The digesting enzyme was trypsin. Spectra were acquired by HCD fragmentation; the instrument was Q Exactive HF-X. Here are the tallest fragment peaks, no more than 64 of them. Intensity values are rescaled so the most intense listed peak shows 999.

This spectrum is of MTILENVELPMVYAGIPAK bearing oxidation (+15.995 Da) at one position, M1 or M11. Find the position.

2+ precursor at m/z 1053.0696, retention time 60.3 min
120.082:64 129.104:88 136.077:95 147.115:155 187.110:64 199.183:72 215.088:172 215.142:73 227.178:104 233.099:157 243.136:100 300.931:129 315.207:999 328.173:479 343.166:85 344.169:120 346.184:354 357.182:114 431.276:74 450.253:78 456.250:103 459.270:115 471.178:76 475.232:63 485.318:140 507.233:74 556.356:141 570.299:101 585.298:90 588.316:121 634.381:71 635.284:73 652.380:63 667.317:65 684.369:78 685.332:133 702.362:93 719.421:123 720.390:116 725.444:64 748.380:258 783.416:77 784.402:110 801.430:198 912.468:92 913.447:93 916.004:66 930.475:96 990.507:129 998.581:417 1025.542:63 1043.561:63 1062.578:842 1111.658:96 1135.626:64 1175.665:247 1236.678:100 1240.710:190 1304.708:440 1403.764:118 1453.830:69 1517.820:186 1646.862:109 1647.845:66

MTILENVELPM[Oxidation]VYAGIPAK, modified at M11. Localization to M11 is in line with b3 at 346.184, y10 at 1062.578 and y12 at 1304.708; localization to M1 is not.

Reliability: 99%
Matched peaks: y1 at 147.115, y3 at 315.207, y5 at 485.318, y6 at 556.356, y7 at 719.421, y10 at 1062.578, y11 at 1175.665, y12 at 1304.708, y13 at 1403.764, y14 at 1517.820, y15 at 1646.862, b2 at 233.099, b3 at 346.184, b4 at 459.270, b5 at 588.316, b6 at 702.362, b7 at 801.430, b8 at 930.475, b9 at 1043.561, y1-H2O at 129.104, y10-CH4SO at 998.581, y12-CH4SO at 1240.710, y14-CH4SO at 1453.830, b2-H2O at 215.088, b3-H2O at 328.173, b5-H2O at 570.299, b6-NH3 at 685.332, b7-H2O at 783.416, b7-NH3 at 784.402, b8-H2O at 912.468, b8-NH3 at 913.447, b9-H2O at 1025.542, a4 at 431.276, IL-CO internal at 199.183, TI internal at 215.142, IL internal at 227.178, LE internal at 243.136, ENV internal at 343.166, PM[Oxidation]V internal at 344.169, LEN internal at 357.182, LENV internal at 456.250, PM[Oxidation]VY internal at 507.233, imm(Y) at 136.077